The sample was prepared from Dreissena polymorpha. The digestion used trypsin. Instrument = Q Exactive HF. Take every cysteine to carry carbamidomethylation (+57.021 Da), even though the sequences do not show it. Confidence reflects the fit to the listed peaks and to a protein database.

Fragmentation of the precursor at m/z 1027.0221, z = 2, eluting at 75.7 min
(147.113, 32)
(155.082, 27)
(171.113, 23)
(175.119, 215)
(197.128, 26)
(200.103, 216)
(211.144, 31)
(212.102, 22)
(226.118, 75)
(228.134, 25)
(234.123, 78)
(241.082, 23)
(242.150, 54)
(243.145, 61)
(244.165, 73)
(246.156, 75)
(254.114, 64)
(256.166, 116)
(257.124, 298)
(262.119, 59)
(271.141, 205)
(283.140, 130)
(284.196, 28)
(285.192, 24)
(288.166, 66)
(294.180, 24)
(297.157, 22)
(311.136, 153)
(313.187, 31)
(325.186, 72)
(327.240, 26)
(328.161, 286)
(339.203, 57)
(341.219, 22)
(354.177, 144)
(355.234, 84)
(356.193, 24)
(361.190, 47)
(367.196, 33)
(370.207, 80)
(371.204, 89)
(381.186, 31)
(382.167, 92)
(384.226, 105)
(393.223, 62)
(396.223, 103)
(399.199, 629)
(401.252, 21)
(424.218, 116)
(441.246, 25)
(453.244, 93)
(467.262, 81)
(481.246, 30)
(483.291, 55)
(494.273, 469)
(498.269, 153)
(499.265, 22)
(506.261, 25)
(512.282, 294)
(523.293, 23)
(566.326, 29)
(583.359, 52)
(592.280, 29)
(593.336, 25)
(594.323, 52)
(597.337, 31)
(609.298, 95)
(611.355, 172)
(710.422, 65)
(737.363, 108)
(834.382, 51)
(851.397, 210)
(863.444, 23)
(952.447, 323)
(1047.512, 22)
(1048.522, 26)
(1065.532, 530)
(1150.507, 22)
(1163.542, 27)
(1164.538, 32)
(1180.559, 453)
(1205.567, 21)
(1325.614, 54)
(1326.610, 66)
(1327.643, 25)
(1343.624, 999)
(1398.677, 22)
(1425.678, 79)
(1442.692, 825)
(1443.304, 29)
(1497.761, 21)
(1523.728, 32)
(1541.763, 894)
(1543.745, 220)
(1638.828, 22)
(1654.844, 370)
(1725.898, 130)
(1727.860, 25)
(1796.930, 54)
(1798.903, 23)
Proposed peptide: GAQAAIVVYDITNQDTFAR - almost certain, 99%
Modifications: none
Chemical formula: C90H141N25O30
Error: +1.0 ppm
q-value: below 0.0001
From protein: small monomeric GTPase (DPMN_187821, A0A9D4DSA8)
Organism: Dreissena polymorpha
Precursor neutral mass: 2052.030 Da
Order taken from the database: G1-Q3
Peak labels:
- y11, 1343.624
- y13, 1541.763
- y12, 1442.692
- b5, 399.199
- y9, 1065.532
- y4, 494.273
- y10, 1180.559
- y14, 1654.844
- y8, 952.447
- b3, 257.124
- b6, 512.282
- b4, 328.161
- int. AQ, 200.103
- y1, 175.119
- y7, 851.397
- int. AQA, 271.141
- b7, 611.355
- b4-NH3, 311.136
- int. AAI, 256.166
- y6, 737.363
- int. QAAI, 384.226
- y5, 609.298
- a5, 371.204
- int. AAIV, 355.234
- y2, 246.156
- y11-H2O M+1, 1326.610
- b8, 710.422
- y3, 393.223
- y16, 1796.930
- y11-H2O, 1325.614
- b7-NH3, 594.323
- a7, 583.359
- y7-NH3, 834.382
- y10-NH3 M+1, 1164.538
- b5-H2O, 381.186
- int. AIV, 284.196
- y10-NH3, 1163.542
- y9-H2O M+1, 1048.522
- b7-H2O, 593.336
- y15^2, 863.444
- y9-H2O, 1047.512